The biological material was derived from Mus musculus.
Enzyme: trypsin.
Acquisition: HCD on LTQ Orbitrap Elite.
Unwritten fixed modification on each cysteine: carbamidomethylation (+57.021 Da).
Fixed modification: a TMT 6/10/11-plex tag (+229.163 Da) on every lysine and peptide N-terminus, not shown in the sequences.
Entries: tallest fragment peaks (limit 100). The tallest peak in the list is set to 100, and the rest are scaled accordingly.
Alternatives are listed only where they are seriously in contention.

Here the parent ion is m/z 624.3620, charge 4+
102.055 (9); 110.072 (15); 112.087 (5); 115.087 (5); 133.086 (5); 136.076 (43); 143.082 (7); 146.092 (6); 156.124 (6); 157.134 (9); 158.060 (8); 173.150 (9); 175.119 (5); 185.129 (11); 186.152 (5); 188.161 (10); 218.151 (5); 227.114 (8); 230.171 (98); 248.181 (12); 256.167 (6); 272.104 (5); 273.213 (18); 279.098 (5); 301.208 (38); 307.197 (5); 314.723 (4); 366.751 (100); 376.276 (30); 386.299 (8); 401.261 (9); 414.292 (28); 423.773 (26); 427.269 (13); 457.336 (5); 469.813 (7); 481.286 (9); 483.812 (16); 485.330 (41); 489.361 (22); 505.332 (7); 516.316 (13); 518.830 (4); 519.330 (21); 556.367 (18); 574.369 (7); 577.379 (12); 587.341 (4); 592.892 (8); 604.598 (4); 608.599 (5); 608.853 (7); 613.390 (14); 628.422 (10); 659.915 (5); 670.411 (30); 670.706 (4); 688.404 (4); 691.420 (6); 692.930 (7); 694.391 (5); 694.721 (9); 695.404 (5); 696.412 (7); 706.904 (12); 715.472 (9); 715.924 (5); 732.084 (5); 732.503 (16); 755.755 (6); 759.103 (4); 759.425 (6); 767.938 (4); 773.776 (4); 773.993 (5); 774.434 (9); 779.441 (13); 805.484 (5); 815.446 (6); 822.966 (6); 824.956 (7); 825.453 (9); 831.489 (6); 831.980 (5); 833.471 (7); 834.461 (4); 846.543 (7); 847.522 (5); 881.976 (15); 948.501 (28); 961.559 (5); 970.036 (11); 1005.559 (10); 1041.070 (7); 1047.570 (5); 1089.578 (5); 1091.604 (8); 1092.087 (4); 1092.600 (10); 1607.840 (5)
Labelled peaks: 366.751 y4^2; 230.171 intact tag; 136.076 immonium Y; 485.330 b3; 301.208 b1; 376.276 y1; 670.411 b6; 414.292 b2; 948.501 b8; 489.361 y2; 556.367 b4; 273.213 a1; 881.976 b13^2; 613.390 b5; 516.316 y9^3; 970.036 y13^2; 185.129 int(LA); 1005.559 y14^2; 715.472 y4-NH3; 694.721 y15^3 iso1; 102.055 immonium E; 157.134 int(LA-CO); 481.286 y6^2; 386.299 a2; 143.082 int(AA); 833.471 b7; 1041.070 y15^2; 822.966 y10-NH3^2; 256.167 int(LAA); 831.489 y10^2; 115.087 int(AA-CO); 961.559 y6; 732.084 y16^3; 279.098 int(YD); 805.484 a7; 659.915 y7^2; 694.391 y15^3; 457.336 a3; 847.522 y5; 715.924 y8-NH3^2; 112.087 immonium R-NH3; 1047.570 b9; 314.723 y3-NH3^2; 670.706 y14^3
Best match: ALAAGGYDVEKNN[Deamidated]SRIK
How sure: moderate
Could also be: ALAAGGYDVEKN[Deamidated]NSRIK, very weak
Precursor neutral mass: 2493.419 Da